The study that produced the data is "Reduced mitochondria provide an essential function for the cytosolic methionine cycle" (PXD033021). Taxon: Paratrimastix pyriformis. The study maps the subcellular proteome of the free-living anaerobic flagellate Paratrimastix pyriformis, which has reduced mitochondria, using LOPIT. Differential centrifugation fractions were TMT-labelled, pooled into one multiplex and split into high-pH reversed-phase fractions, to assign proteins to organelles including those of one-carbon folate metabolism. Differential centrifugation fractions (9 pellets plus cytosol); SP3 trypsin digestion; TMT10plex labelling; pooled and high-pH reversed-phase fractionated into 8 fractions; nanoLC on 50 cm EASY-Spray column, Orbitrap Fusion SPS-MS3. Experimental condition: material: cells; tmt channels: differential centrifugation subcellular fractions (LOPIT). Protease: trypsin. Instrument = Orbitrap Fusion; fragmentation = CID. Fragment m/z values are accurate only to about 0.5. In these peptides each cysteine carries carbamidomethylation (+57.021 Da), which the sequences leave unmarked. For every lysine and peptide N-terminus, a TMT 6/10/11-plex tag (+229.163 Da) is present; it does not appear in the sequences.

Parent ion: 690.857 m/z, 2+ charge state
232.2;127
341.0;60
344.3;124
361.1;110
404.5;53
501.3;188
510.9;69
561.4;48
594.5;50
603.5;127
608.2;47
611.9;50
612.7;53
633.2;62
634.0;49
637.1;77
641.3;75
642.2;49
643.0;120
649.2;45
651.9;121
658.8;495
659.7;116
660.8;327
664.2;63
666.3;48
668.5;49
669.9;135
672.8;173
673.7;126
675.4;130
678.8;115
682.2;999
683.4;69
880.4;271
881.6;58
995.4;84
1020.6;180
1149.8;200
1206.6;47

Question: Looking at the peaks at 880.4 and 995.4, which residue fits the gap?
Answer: A gap of 115.0 fits aspartate (D), residue mass 115.0.

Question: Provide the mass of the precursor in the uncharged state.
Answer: Subtract 1.00728 from the m/z and multiply the result by 2: 1379.699 Da.

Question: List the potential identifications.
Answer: RDYGVAEEGR (near certain)

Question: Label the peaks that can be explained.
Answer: {"232.2": "y2", "361.1": "y3", "501.3": "b2", "510.9": "b7++", "561.4": "y5", "682.2": "precursor-H2O++", "880.4": "y8", "881.6": "y8 isotope", "995.4": "y9", "1020.6": "b7", "1206.6": "b9"}

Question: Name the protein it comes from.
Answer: Calcium-binding EF-hand family protein (PAPYR_10148, A0ABQ8U8A5), residues 311 to 320.

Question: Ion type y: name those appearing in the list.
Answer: y2, y3, y5, y8 and y9.

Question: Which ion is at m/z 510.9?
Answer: The m/z 510.9 peak is b7++, meaning the first 7 residues (RDYGVAE), charge 2+.

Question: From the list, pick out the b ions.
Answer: b2, b7 and b9.